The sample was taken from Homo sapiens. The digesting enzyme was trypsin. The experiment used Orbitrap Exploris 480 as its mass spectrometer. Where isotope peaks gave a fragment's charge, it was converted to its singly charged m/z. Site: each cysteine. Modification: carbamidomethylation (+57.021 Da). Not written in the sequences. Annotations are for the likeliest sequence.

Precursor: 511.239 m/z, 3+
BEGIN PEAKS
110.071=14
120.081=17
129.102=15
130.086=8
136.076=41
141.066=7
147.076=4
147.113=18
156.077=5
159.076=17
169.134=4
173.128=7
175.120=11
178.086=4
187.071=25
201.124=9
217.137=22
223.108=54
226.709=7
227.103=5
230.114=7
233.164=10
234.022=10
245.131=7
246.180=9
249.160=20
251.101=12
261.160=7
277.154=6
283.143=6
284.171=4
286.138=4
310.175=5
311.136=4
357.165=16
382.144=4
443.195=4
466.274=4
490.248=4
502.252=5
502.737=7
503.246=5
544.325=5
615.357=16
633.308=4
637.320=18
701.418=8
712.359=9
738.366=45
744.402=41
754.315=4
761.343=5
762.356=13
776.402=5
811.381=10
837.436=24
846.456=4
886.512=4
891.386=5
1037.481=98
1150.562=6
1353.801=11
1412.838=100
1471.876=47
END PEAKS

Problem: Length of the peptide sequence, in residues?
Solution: The peptide has 12 residues.

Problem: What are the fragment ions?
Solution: 1037.481 y8, 223.108 a2, 136.076 immonium Y, 147.113 y1, 120.081 immonium F, 129.102 y1-H2O, 110.071 immonium H, 251.101 b2, 811.381 y6, 130.086 y1-NH3, 1150.562 y9, 754.315 int PENEFH, 382.144 b3, 284.171 y2

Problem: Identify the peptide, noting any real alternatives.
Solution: {"SYMIPENEFHHK": 0.99}

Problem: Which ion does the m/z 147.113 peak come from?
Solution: The m/z 147.113 peak is y1, meaning the last residue (K), charge 1+.